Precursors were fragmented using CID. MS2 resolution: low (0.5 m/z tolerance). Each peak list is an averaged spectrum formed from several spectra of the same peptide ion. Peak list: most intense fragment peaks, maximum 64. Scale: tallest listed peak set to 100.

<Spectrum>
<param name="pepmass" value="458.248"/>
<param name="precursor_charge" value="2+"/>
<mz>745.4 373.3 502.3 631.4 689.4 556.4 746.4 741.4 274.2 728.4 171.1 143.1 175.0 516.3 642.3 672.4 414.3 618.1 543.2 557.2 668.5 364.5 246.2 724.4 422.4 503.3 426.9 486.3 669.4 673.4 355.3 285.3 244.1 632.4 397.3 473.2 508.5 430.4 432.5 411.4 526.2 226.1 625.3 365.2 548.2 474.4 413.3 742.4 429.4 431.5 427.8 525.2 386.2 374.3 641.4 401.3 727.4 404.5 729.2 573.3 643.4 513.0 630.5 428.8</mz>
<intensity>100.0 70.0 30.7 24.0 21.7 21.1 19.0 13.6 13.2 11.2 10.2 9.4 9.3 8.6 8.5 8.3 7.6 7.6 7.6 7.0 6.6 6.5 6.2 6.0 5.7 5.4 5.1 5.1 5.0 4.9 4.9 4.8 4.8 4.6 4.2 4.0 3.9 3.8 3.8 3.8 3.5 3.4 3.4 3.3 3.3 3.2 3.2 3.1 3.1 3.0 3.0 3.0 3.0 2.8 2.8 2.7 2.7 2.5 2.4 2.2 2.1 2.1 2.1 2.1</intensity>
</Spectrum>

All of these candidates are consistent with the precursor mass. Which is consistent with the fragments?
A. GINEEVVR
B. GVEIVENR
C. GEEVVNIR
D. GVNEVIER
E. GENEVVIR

GINEEVVR, listed as A. Ion matches (b and y): 13 for A, 4 for B, 5 for C, 4 for D and 8 for E.

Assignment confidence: 99%
Peak labels:
* 143.1 = a2
* 171.1 = b2
* 175.0 = y1
* 274.2 = y2
* 285.3 = b3
* 355.3 = y3-H2O
* 373.3 = y3
* 374.3 = y3 isotope
* 414.3 = b4
* 502.3 = y4
* 503.3 = y4 isotope
* 525.2 = b5-H2O
* 526.2 = b5-NH3
* 543.2 = b5
* 625.3 = b6-NH3
* 631.4 = y5
* 632.4 = y5 isotope
* 642.3 = b6
* 643.4 = b6 isotope
* 724.4 = b7-NH3
* 727.4 = y6-H2O
* 728.4 = y6-NH3
* 741.4 = b7
* 742.4 = b7 isotope
* 745.4 = y6
* 746.4 = y6 isotope